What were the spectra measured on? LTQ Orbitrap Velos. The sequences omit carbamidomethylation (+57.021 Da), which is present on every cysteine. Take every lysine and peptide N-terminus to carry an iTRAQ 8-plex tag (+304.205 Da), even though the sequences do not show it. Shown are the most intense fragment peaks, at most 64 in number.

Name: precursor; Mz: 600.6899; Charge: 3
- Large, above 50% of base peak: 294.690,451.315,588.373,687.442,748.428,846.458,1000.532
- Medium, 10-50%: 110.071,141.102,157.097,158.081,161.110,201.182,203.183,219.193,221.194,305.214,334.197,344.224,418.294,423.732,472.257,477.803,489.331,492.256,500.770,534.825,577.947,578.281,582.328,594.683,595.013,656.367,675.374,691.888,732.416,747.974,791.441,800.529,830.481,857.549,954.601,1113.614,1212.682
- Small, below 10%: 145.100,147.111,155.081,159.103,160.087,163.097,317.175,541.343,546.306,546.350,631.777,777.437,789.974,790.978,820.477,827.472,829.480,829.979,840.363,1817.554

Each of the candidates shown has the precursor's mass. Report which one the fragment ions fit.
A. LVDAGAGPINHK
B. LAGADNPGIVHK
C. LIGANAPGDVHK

B
Matched b and y ions: 7 for A, 21 for B and 10 for C.

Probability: 99%
Marked peaks:
110.071,imm H
155.081,internal PG
294.690,y2^2
305.214,cleaved tag
344.224,y3^2
418.294,b1
451.315,y1
477.803,y6^2
489.331,b2
534.825,y7^2
546.350,b3
588.373,y2
594.683,precursor-H2O^3
595.013,precursor-NH3^3
656.367,y10^2
675.374,b11^2
687.442,y3
691.888,y11^2
732.416,b5
800.529,y4
846.458,b6
857.549,y5
954.601,y6
1000.532,b8
1113.614,b9
1212.682,b10